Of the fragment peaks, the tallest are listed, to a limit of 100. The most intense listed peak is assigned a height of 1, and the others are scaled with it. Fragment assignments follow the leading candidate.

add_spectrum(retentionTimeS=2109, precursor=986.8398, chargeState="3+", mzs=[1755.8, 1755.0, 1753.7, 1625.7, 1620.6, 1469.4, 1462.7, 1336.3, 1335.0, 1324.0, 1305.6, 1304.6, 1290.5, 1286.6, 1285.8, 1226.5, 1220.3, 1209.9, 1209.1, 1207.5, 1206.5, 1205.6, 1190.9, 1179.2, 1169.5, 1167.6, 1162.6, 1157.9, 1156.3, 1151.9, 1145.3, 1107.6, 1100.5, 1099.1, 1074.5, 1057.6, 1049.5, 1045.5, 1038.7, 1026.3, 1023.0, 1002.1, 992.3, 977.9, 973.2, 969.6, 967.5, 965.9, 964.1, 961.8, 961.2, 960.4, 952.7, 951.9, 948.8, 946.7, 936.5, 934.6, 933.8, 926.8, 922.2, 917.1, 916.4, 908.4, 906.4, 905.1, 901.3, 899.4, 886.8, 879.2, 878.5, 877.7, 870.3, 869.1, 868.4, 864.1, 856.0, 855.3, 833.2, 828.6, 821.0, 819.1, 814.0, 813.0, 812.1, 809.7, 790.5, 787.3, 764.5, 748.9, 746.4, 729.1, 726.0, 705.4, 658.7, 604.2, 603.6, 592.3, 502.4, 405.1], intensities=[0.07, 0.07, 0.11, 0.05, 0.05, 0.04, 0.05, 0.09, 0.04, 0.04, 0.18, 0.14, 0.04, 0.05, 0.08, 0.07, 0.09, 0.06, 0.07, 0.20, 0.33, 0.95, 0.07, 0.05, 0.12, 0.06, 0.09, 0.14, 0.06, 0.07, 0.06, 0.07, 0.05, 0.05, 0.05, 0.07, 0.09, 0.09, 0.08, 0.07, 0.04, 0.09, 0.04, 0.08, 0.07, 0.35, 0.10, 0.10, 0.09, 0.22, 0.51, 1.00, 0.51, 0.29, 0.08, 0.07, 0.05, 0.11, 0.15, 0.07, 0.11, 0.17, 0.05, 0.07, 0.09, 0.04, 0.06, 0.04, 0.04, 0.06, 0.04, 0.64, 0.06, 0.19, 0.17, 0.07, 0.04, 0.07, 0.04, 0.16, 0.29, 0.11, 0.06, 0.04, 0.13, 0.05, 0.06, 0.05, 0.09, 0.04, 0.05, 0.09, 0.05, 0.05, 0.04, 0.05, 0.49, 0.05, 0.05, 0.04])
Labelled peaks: 502.4 is y4; 764.5 is y6 +YV; 908.4 is y8 +GS; 1205.6 is y11 +PAE; 603.6 is y11^2; 1304.6 is y12 +V; 936.5 is b8; 1049.5 is b9 +L; 1162.6 is b10 +I; 1753.7 is b15; 877.7 is b15^2; 961.8 is b17^2 +PA; 1285.8 is b23^2; 819.1 is b14-18^2; 868.4 is b15-18^2; 917.1 is b16-18^2; 952.7 is b17-18^2; 1045.5 is b19-18^2; 1220.3 is b22-18^2; 1206.5 is y11 iso1
Proposed peptide: IYEEKGESLILDTYVPAEGSYVLVDR (high, 99%)
Modifications: none; Formula: C134H208N30O45; Monoisotopic mass: 2957.4910 Da; Explained intensity: 37%; Bond coverage: 10 of 25; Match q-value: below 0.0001

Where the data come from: Species of origin: Eubacterium limosum. Proteome of Eubacterium limosum grown on gamma-butyrobetaine to identify enzymes for its demethylation. Four biological replicate cultures were analyzed; comparison to lactate-grown cells comes from earlier datasets. Sample details: strain: ATCC 8486; genome: CP019962.1; material: cells; treatment: gamma-butyrobetaine as growth substrate; dose: 50 mM; medium: defined anaerobic low salt medium. The digestion used trypsin. Instrument: Orbitrap Fusion. Fragment masses are of low resolution, good to about 0.5 m/z.